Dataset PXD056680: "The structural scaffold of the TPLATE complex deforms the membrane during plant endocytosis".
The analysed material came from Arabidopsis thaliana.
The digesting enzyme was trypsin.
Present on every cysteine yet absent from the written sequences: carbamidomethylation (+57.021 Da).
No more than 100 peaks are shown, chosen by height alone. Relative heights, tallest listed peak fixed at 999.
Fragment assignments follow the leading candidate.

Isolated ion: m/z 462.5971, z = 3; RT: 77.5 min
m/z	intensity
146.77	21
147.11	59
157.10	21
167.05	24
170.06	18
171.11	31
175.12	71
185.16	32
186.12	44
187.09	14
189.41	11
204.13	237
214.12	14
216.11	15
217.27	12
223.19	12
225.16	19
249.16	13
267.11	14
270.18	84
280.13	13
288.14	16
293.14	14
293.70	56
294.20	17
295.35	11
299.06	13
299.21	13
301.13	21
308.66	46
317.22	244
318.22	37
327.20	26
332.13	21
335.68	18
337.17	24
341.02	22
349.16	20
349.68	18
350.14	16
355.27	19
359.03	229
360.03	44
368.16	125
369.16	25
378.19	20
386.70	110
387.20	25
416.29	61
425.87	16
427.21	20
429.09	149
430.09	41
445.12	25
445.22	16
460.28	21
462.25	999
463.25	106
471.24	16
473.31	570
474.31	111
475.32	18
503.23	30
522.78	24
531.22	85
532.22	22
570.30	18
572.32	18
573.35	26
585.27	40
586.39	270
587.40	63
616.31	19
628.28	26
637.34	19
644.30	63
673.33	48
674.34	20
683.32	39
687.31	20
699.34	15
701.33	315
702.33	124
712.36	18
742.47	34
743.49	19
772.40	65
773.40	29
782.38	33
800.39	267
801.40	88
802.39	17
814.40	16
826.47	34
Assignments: [(147.11, "y1 +K"), (204.13, "y2 +G"), (317.22, "y3 +L"), (416.29, "y4 +V"), (473.31, "y5 +G"), (586.39, "y6 +L"), (293.70, "y6++"), (368.16, "b3 +TEH"), (531.22, "b4 +Y"), (644.30, "b5 +L"), (701.33, "b6 +G"), (800.39, "b7 +V"), (186.12, "y2-H2O"), (299.21, "y3-H2O"), (350.14, "b3-H2O"), (683.32, "b6-H2O"), (782.38, "b7-H2O"), (503.23, "a4"), (616.31, "a5"), (673.33, "a6"), (772.40, "a7"), (157.10, "int(GV)"), (171.11, "int(LG)"), (267.11, "int(EH)"), (270.18, "int(LGV)"), (301.13, "int(HY)"), (327.20, "int(GVLG)"), (471.24, "int(HYLG)"), (294.20, "y6++ isotope"), (318.22, "y3 isotope"), (369.16, "b3 isotope"), (474.31, "y5 isotope"), (475.32, "y5 2nd isotope"), (532.22, "b4 isotope"), (587.40, "y6 isotope"), (702.33, "b6 isotope"), (773.40, "a7 isotope"), (801.40, "b7 isotope"), (802.39, "b7 2nd isotope")]
Putative peptide: TEHYLGVLGVLGK [0.99]
Elemental formula: C64H104N16O18
Intensity explained: 56%
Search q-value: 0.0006
Order taken from the database: T1-H3